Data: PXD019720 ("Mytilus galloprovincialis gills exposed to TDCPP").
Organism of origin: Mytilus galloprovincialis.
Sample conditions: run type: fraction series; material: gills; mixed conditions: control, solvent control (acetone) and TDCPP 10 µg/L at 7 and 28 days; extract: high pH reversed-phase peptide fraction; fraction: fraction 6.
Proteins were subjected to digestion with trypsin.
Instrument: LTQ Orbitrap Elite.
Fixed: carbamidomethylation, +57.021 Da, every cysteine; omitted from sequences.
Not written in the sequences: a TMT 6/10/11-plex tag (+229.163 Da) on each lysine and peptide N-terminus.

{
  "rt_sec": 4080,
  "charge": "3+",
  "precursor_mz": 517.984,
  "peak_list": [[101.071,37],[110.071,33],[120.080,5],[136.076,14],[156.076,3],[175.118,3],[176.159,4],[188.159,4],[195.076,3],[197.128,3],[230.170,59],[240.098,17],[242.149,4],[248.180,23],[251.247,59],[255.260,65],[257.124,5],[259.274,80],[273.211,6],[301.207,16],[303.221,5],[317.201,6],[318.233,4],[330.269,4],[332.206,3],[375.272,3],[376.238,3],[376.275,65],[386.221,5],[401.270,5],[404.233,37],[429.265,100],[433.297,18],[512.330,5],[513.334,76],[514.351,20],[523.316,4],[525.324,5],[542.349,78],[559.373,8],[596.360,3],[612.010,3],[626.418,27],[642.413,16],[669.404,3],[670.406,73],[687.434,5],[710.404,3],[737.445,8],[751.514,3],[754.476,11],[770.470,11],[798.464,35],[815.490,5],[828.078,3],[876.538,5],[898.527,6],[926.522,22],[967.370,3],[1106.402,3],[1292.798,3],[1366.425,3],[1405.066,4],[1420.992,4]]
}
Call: AQLQQQIHK, 0.99
Molecular formula: C63[13C]8H120N18[15N]2O18; Theoretical neutral mass: 1550.9299 Da; Matched intensity: 62%; Bond coverage: 8 of 8; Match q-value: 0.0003; From protein: Mitochondrial import inner membrane translocase subunit (MGAL_10B077171, A0A8B6G0I9); Species: Mytilus galloprovincialis
Assigned peaks: {"101.071": "immonium Q", "110.071": "immonium H", "230.170": "whole tag", "242.149": "QL internal", "257.124": "QQ internal", "273.211": "a1", "301.207": "b1", "376.275": "y1", "401.270": "a2", "429.265": "b2", "513.334": "y2", "514.351": "a3", "525.324": "b3-NH3", "542.349": "b3", "626.418": "y3", "642.413": "a4", "670.406": "b4", "737.445": "y4-NH3", "754.476": "y4", "770.470": "a5", "798.464": "b5", "898.527": "a6", "926.522": "b6"}